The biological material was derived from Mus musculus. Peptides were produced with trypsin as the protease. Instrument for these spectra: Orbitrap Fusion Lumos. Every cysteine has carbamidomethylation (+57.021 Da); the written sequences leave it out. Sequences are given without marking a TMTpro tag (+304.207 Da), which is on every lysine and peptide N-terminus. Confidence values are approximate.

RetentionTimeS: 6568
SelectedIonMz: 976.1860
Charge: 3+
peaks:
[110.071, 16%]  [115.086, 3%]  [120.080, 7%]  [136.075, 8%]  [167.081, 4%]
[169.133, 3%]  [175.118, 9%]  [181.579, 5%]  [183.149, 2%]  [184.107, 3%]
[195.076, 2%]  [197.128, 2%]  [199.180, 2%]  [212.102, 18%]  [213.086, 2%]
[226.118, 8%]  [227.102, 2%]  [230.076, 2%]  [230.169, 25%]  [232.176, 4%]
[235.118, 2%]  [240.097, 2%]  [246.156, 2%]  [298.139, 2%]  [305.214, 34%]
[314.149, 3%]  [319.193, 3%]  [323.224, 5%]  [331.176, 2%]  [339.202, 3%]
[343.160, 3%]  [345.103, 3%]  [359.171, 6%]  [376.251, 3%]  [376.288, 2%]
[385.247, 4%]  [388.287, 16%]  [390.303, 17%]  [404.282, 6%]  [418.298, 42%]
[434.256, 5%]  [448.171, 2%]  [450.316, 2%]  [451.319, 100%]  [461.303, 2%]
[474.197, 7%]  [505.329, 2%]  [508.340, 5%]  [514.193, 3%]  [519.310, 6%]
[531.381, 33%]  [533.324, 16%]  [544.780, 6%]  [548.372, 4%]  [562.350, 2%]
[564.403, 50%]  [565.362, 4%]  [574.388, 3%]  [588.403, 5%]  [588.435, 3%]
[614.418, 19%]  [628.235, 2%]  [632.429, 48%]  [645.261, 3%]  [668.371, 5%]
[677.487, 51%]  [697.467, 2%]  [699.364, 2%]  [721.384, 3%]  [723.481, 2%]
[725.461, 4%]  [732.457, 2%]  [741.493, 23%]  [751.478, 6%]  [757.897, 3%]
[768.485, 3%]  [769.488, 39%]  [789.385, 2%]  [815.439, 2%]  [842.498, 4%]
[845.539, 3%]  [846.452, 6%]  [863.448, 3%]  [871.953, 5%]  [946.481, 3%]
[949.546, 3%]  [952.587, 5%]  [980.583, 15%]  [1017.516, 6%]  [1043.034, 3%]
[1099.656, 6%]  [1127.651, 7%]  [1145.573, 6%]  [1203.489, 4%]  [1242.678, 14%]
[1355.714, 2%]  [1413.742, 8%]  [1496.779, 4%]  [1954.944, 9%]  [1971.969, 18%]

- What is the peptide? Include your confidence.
  EVPTDGNAGLLAEPQIAMFCGK 0.99

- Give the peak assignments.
  y1 (451.319), y2 (508.340), y3 (668.371), y4 (815.439), y5 (946.481), y9 (1355.714), b1 (434.256), b2 (533.324), b5 (846.452), b7 (1017.516), b9 (1145.573), a2 (505.329), F immonium (120.080), whole tag (305.214)

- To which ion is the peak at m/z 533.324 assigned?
  Assignment for m/z 533.324: b2, i.e. the first 2 residues (EV), charge 1+.

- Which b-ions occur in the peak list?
  b1, b2, b5, b7 and b9.

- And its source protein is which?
  Amyloid-beta precursor protein (App, P12023), residues 19 to 40.